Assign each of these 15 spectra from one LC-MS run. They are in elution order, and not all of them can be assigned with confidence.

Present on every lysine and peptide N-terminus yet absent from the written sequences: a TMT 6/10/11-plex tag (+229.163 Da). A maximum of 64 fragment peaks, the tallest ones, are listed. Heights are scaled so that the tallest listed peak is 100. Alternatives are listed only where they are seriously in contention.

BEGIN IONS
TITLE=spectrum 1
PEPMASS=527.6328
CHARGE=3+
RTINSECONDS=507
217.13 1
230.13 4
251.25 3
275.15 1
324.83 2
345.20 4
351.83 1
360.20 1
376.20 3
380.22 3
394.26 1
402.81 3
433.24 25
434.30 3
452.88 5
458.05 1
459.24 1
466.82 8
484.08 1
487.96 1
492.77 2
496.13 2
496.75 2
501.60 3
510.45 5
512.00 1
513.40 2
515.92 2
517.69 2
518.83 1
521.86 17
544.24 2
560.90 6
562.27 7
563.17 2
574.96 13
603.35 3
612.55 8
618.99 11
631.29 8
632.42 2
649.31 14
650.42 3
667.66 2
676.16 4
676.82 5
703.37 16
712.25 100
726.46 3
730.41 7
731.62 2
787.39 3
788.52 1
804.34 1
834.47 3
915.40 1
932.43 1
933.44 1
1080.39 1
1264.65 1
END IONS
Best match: DRFVGQSEGK - very high, 99%
Fragment assignments:
- y2, 433.24
- precursor-H2O^3, 521.86
- y4, 649.31
- b8^2, 574.96
- y9^2, 618.99
- b6^2, 466.82
- y3, 562.27
- b4-NH3, 730.41
- b7^2, 510.45
- b1, 345.20
- y2 13C, 434.30
- b5^2, 402.81
- y1, 376.20
- y4 13C, 650.42
- b5-NH3, 787.39
- b2^2, 251.25
- y6, 834.47
- b9^2, 603.35
- y5-H2O^2, 380.22
- y3-H2O, 544.24
- y3 13C, 563.17
- b6, 932.43
- b5-NH3 13C, 788.52

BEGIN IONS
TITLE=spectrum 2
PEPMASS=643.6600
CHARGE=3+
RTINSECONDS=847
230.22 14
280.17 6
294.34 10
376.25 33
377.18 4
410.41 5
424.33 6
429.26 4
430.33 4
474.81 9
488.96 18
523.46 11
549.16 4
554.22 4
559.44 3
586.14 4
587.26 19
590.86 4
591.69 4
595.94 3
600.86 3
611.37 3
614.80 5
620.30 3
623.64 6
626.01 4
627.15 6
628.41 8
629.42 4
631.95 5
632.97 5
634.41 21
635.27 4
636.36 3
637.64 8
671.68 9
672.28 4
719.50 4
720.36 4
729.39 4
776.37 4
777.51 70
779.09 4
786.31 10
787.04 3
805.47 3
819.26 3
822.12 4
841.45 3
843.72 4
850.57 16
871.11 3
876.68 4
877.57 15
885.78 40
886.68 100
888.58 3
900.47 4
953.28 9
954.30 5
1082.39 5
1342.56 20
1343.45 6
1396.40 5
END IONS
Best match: NANGFSGAPAEPDLSPR - low, 60%; alternatively something unlisted - low, 40%
Fragment assignments:
- b12, 1342.56
- y5, 587.26
- b7, 877.57
- b9^2, 523.46
- b14^2, 786.31
- y5^2, 294.34
- b8^2, 474.81
- b12^2, 671.68
- precursor-H2O^3, 637.64
- b4, 586.14
- b13^2, 729.39

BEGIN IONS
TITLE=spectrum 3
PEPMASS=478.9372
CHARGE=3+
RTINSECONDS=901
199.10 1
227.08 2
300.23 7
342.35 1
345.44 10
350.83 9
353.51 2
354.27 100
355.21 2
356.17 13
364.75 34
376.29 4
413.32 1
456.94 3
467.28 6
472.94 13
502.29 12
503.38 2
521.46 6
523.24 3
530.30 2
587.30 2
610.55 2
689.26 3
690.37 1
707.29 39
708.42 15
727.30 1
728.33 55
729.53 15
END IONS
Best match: ASNPEPSFK - very high, 99%
Fragment assignments:
- y4^2, 354.27
- b5, 728.33
- y4, 707.29
- b5^2, 364.75
- y4 13C, 708.42
- b5 13C, 729.53
- precursor-H2O^3, 472.94
- b5-H2O^2 or b5-NH3^2, 356.17
- b3, 502.29
- y4-H2O^2, 345.44
- b4^2, 300.23
- b8-H2O^2, 521.46
- y6^2, 467.28
- y1, 376.29
- y2, 523.24
- b7^2, 456.94
- y3, 610.55
- b8^2, 530.30
- b3 13C, 503.38

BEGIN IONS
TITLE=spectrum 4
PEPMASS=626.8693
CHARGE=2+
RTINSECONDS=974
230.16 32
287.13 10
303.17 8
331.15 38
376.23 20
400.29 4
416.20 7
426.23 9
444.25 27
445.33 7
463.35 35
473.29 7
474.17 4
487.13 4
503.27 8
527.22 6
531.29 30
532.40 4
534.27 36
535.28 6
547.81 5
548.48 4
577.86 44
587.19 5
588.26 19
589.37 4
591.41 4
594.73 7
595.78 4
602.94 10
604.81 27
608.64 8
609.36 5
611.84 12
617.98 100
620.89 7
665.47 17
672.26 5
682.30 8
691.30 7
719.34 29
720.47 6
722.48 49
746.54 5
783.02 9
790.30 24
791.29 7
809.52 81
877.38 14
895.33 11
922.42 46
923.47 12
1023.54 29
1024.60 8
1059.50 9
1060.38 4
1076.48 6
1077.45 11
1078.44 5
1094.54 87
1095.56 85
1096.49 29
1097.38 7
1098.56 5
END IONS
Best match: TLSGMASK - very high, 99%
Fragment assignments:
- precursor-H2O^2, 617.98
- y6, 809.52
- y5, 722.48
- y7, 922.42
- b1, 331.15
- y3, 534.27
- y2, 463.35
- b3, 531.29
- b5, 719.34
- b2, 444.25
- b6, 790.30
- y1, 376.23
- b4, 588.26
- y4, 665.47
- b7, 877.38
- y7 13C, 923.47
- b2-H2O, 426.23
- a1, 303.17
- a3, 503.27
- a2, 416.20
- b5 13C, 720.47
- y3 13C, 535.28
- b3 13C, 532.40
- b4 13C, 589.37

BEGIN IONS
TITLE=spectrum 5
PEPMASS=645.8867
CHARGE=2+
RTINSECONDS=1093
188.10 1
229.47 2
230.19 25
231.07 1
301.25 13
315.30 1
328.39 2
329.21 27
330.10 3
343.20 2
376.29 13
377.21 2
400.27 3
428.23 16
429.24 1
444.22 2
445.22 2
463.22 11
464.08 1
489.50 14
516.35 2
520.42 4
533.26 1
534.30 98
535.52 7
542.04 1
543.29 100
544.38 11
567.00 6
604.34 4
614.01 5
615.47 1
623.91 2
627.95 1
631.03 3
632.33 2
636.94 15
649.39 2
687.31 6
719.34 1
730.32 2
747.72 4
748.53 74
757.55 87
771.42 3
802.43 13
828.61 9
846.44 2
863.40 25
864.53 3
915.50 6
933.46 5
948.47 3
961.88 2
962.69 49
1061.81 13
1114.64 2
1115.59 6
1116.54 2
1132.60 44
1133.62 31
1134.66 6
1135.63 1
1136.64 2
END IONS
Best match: VVDVDASK - very high, 99%
Fragment assignments:
- b3, 543.29
- y3, 534.30
- b5, 757.55
- y5, 748.53
- y7, 962.69
- b1, 329.21
- y6, 863.40
- b2, 428.23
- precursor-H2O^2, 636.94
- a1, 301.25
- y1, 376.29
- b3 13C, 544.38
- y2, 463.22
- b6, 828.61
- b7, 915.50
- y6 13C, 864.53
- a2, 400.27
- y6-NH3, 846.44
- y3-H2O, 516.35
- y2-H2O, 445.22
- y1 13C, 377.21
- b2 13C, 429.24
- y2 13C, 464.08

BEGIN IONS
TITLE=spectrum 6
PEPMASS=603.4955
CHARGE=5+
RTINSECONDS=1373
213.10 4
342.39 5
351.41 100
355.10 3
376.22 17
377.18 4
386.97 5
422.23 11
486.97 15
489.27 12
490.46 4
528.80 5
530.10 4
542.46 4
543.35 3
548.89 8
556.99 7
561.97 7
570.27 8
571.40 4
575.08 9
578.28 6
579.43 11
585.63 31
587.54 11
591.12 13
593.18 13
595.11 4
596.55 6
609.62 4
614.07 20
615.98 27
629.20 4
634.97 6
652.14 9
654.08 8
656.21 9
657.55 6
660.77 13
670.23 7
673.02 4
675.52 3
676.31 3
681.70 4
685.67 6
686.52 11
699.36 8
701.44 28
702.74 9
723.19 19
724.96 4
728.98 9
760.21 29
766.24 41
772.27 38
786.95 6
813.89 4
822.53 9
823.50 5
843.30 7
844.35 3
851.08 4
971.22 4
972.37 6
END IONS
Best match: ELQDGAESNGGGGGGGAGSGGGPGAEPDLK - high, 90%
Fragment assignments:
- y4^2, 351.41
- b5, 772.27
- y10^2, 585.63
- y4, 701.44
- b10^2, 615.98
- y11^2, 614.07
- y1, 376.22
- y2, 489.27
- b6^2, 422.23
- b17^2, 822.53
- b6, 843.30
- b7, 972.37
- b16^2, 786.95
- y2 13C, 490.46
- y1 13C, 377.18
- b6 13C, 844.35

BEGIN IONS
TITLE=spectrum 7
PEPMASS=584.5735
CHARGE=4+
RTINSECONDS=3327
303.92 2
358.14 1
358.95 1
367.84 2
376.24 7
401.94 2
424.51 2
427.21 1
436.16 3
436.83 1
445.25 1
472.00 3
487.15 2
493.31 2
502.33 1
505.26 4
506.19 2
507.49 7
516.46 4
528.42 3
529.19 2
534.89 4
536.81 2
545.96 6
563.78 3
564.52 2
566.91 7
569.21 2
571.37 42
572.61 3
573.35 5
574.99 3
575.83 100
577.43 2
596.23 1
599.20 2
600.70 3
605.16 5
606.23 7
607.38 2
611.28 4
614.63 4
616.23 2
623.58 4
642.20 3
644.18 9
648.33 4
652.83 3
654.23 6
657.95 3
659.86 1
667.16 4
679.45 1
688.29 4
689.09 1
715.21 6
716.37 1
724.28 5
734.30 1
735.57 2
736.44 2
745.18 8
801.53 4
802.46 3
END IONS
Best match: EQLDSSNSTIAILQTEK - very high, 99%
Fragment assignments:
- b10-H2O^2 or b10-NH3^2, 644.18
- b12^2, 745.18
- y3, 606.23
- y1, 376.24
- y2, 505.26
- y3 13C, 607.38
- y2 13C, 506.19

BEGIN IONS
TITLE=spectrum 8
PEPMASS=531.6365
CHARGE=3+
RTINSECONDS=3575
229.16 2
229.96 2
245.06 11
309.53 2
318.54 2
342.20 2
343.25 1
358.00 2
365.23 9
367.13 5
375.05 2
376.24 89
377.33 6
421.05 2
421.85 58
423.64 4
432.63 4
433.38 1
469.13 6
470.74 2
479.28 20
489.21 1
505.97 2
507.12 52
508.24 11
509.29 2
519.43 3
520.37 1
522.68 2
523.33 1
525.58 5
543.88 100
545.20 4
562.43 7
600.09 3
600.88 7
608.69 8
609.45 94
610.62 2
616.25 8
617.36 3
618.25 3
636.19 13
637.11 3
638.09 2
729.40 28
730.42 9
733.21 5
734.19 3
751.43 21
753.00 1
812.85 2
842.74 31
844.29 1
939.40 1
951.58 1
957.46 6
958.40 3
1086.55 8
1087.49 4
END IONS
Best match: ASVELLDEMK - very high, 99%
Fragment assignments:
- b8^2, 543.88
- b9^2, 609.45
- y1, 376.24
- b6^2, 421.85
- y2, 507.12
- b6, 842.74
- b5, 729.40
- y4, 751.43
- b7^2, 479.28
- y3, 636.19
- y2 13C, 508.24
- b5^2, 365.23
- b5 13C, 730.42
- b4, 616.25
- b8, 1086.55
- y1 13C, 377.33
- b7, 957.46
- y5^2, 432.63
- b8 13C, 1087.49
- b4 13C, 617.36
- b7 13C, 958.40
- y3 13C, 637.11

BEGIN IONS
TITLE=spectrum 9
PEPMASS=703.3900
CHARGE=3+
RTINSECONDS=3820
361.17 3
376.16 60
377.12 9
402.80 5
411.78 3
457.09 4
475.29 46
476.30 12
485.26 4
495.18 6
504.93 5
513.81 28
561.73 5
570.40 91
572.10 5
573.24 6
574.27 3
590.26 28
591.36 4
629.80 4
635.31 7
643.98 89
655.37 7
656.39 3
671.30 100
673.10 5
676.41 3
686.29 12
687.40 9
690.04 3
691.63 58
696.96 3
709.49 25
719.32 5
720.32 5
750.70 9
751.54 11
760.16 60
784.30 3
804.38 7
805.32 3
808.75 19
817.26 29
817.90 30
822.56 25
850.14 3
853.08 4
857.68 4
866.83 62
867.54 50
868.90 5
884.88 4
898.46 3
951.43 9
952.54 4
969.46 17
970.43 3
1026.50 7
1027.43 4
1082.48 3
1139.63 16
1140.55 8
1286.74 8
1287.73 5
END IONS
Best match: LNNVNNQLFMTDVK - very high, 99%
Fragment assignments:
- b8^2, 570.40
- b9^2, 643.98
- b13^2, 866.83
- y1, 376.16
- b11^2, 760.16
- y4, 691.63
- y2, 475.29
- b12^2, 817.90
- y3, 590.26
- b7^2, 513.81
- b10^2, 709.49
- y5, 822.56
- y6, 969.46
- b8, 1139.63
- y2 13C, 476.30
- y6-H2O, 951.43
- b11-H2O^2, 750.70
- y1 13C, 377.12
- b9, 1286.74
- b8 13C, 1140.55
- b7, 1026.50
- y5-H2O, 804.38
- b9 13C, 1287.73
- y6^2, 485.26
- y3 13C, 591.36
- b7 13C, 1027.43
- y6 13C, 970.43
- b5, 784.30
- b6, 898.46
- y7, 1082.48
- y5^2, 411.78
- y5-H2O 13C, 805.32

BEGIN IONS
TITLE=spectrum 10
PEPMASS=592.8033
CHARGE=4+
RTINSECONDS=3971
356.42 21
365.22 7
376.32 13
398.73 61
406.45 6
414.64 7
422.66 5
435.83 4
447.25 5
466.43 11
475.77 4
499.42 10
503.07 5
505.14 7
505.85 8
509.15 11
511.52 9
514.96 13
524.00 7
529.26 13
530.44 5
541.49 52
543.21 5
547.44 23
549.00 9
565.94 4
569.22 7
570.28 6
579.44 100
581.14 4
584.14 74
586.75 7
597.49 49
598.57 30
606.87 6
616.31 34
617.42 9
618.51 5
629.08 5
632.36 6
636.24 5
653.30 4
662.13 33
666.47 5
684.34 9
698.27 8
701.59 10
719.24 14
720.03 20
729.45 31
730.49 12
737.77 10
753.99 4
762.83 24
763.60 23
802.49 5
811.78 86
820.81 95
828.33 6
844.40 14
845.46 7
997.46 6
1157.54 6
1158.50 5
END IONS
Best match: LWSLDSDEPVADIEGHTVR - very high, 99%
Fragment assignments:
- y15^2, 820.81
- y11^3, 398.73
- y11^2, 597.49
- b3, 616.31
- y12^2, 662.13
- b4, 729.45
- y14^2, 762.83
- y15^3, 547.44
- y13^2, 719.24
- b5, 844.40
- b2, 529.26
- b4 13C, 730.49
- y14^3, 509.15
- b6^2, 466.43
- y9^2, 499.42
- b3 13C, 617.42
- y10^2, 549.00
- y6, 698.27
- y5, 569.22
- b5 13C, 845.46
- b8-H2O, 1157.54
- b8-H2O 13C, 1158.50
- b2 13C, 530.44

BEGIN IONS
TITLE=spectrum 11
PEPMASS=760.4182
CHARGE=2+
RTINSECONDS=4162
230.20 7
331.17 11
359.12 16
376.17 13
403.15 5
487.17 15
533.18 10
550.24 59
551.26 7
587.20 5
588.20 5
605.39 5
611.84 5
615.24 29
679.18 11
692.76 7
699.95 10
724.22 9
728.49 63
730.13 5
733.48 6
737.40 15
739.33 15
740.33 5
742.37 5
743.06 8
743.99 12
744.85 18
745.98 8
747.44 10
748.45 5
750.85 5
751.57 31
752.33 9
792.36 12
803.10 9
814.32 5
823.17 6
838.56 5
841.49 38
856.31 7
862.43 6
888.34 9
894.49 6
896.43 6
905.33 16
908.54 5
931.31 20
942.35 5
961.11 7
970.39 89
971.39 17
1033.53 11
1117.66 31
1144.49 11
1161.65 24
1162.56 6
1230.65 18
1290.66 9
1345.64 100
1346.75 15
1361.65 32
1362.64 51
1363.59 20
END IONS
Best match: EQQLLEFLDR - very high, 99%
Fragment assignments:
- b9, 1345.64
- b6, 970.39
- b4, 728.49
- y4, 550.24
- b5, 841.49
- b7, 1117.66
- precursor-H2O^2, 751.57
- b3, 615.24
- y9, 1161.65
- b8, 1230.65
- b6 13C, 971.39
- b1, 359.12
- y7, 905.33
- b2, 487.17
- b9 13C, 1346.75
- y6, 792.36
- y8, 1033.53
- y9-NH3, 1144.49
- a1, 331.17
- y5, 679.18
- y4-NH3, 533.18
- y7-NH3, 888.34
- y4 13C, 551.26
- y9 13C, 1162.56
- a3, 587.20
- y3, 403.15

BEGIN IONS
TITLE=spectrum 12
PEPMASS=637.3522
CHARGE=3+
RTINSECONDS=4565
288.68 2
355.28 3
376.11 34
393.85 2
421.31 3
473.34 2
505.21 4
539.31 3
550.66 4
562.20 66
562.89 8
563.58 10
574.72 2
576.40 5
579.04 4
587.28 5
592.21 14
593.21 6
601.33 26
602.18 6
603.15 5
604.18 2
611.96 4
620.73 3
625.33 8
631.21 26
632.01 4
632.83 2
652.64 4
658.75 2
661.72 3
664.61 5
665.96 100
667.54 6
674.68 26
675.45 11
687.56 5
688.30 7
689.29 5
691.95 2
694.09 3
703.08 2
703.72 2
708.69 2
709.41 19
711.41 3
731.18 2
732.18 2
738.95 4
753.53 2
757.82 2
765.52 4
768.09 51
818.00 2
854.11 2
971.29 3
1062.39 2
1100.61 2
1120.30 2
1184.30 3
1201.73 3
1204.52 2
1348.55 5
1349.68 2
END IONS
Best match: TPFLPADETFWK - very high, 99%
Fragment assignments:
- b10-H2O^2, 665.96
- y2, 562.20
- b11^2, 768.09
- y1, 376.11
- b9^2, 601.33
- b10^2, 674.68
- precursor-H2O^3, 631.21
- y3, 709.41
- b9-H2O^2, 592.21
- y7^2, 563.58
- b4, 688.30
- b10, 1348.55
- b8^2, 550.66
- b7, 971.29
- b10 13C, 1349.68
- b8, 1100.61
- y8-H2O, 1204.52

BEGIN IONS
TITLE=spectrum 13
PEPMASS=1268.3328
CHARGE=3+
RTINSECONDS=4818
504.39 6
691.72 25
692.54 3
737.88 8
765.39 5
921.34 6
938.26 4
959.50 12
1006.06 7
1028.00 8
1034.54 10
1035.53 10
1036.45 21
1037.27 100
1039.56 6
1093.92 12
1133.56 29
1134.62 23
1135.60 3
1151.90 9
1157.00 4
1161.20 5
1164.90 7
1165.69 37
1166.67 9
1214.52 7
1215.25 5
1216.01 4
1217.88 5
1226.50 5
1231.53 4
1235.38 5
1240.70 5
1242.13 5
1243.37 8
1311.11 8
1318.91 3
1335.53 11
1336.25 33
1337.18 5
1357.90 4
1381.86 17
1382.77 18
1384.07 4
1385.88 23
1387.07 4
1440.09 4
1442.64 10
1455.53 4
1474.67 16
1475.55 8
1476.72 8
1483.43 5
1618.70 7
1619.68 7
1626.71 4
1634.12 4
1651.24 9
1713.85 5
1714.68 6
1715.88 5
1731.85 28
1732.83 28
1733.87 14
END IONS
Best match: DYVNSLLVQGGVGSLPGTSNSM[+15.9949]PPLDVENIQK - high, 90%
Fragment assignments:
- b19^2, 1037.27
- b8, 1133.56
- b15 13C, 1732.83
- b15, 1731.85
- b8 13C, 1134.62
- y17^2, 1036.45
- y10 13C, 1382.77
- y10, 1381.86
- b12, 1474.67
- y6, 959.50
- y24^2, 1335.53
- b7, 1034.54
- y22^2, 1243.37
- b12 13C, 1475.55
- b14 13C, 1619.68
- y21^2, 1214.52
- b14, 1618.70
- y2, 504.39
- b6, 921.34
- b15-H2O, 1713.85

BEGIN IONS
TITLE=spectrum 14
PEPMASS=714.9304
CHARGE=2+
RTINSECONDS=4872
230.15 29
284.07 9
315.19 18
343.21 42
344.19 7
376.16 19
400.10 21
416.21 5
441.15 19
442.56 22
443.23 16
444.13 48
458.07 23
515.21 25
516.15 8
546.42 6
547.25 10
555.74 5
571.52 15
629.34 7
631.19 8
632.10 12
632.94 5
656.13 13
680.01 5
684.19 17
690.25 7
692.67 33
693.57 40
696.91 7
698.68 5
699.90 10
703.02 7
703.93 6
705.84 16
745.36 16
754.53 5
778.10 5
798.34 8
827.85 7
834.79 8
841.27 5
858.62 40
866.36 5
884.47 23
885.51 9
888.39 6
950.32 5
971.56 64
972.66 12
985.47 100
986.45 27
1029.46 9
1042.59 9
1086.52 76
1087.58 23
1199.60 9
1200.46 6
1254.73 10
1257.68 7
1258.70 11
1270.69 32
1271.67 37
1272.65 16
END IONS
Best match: ITPGFILPWR - very high, 99%
Fragment assignments:
- y8, 985.47
- y9, 1086.52
- b7, 971.56
- b2, 444.13
- b1, 343.21
- b6, 858.62
- y8 13C, 986.45
- y3, 458.07
- y9 13C, 1087.58
- y3-NH3, 441.15
- a1, 315.19
- precursor-H2O^2, 705.84
- b5, 745.36
- b7 13C, 972.66
- b9, 1254.73
- y7, 888.39

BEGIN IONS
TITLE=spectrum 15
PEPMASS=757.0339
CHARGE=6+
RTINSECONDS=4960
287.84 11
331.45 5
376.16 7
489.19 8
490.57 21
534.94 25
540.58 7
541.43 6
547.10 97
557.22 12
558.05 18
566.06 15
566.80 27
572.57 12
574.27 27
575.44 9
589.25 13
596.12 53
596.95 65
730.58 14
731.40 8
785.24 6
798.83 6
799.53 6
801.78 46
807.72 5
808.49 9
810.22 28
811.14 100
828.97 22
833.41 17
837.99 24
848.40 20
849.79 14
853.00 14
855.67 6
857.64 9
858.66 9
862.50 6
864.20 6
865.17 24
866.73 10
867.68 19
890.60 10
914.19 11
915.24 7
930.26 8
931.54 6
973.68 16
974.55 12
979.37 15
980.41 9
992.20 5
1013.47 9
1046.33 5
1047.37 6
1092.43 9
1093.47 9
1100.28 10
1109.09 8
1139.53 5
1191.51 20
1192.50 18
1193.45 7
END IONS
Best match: SESGEEMLVPFQDTPVEVEQNTELPDYLPEDESPTK - high, 90%
Fragment assignments:
- b8^2, 547.10
- b9^2, 596.12
- y3, 574.27
- b9, 1191.51
- b6, 848.40
- b9 13C, 1192.50
- b7, 979.37
- y3^2, 287.84
- b7 13C, 980.41
- b18-H2O^2, 1093.47
- b8, 1092.43
- y3 13C, 575.44
- y1, 376.16
- y14^2, 931.54
- y4^2, 331.45

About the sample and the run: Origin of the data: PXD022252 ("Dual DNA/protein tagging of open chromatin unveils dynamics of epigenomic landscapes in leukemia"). The specimen is from Homo sapiens. The sample: material: nuclear lysate; extract: streptavidin enrichment of biotin-tagged chromatin proteins. The protease here was trypsin. Fragmentation by CID; spectra measured on LTQ Orbitrap. Expect fragment mass errors of up to 0.5 m/z.